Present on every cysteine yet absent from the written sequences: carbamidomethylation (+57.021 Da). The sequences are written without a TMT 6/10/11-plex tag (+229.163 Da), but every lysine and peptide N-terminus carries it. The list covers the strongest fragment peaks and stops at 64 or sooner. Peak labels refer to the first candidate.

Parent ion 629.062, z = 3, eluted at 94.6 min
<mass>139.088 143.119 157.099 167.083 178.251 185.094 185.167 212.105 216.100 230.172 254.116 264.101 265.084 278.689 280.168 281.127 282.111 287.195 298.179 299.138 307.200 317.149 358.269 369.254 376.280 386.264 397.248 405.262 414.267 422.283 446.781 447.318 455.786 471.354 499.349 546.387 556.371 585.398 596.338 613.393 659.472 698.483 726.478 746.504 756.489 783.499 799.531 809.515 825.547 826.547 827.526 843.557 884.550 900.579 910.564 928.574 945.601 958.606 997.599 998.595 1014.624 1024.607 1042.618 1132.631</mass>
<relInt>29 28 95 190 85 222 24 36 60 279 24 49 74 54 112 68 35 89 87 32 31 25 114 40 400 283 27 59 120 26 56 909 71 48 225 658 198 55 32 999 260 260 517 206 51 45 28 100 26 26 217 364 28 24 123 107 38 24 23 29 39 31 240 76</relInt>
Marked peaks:
- y1+, 376.280
- y2+, 447.318
- y3+, 546.387
- y4+, 659.472
- y5+, 746.504
- y6+, 843.557
- y6++, 422.283
- b1+, 287.195
- b2+, 386.264
- b3+, 499.349
- b4+, 556.371
- b5+, 613.393
- b6+, 726.478
- b7+, 827.526
- b8+, 928.574
- b9+, 1042.618
- y6-H2O+, 825.547
- b7-H2O+, 809.515
- b8-H2O+, 910.564
- b9-H2O+, 1024.607
- a2+, 358.269
- a3+, 471.354
- a5+, 585.398
- a6+, 698.483
- a7+, 799.531
- a8+, 900.579
- a9+, 1014.624
- int PS-CO, 157.099
- int PS-H2O, 167.083
- int PS, 185.094
- int NP, 212.105
- int TN, 216.100
- int PSL-H2O, 280.168
- int NPS-H2O, 281.127
- int PSL, 298.179
- int NPS, 299.138
- int TTN, 317.149
- int PSLV, 397.248
- whole tag, 230.172
- y6-H2O+ isotope, 826.547
Possible identities:
1) GVIGGITTNPSLVAK (prob. 99%)
Molecular formula: C79[13C]8H151N19[15N]2O24; Explained intensity: 87%; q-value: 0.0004; Species: Desulfitobacterium hafniense; Precursor neutral mass: 1884.164 Da; Termini: one end was not made by the enzyme; Order taken from the database: none

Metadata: Species of origin: Desulfitobacterium hafniense DCB-2. Sample details: strain: DCB-2; material: cells; extract: OFF-Gel peptide fraction; fraction: 12. The protease here was trypsin. Peptides were fragmented with HCD and the spectra were recorded on Orbitrap Fusion Lumos.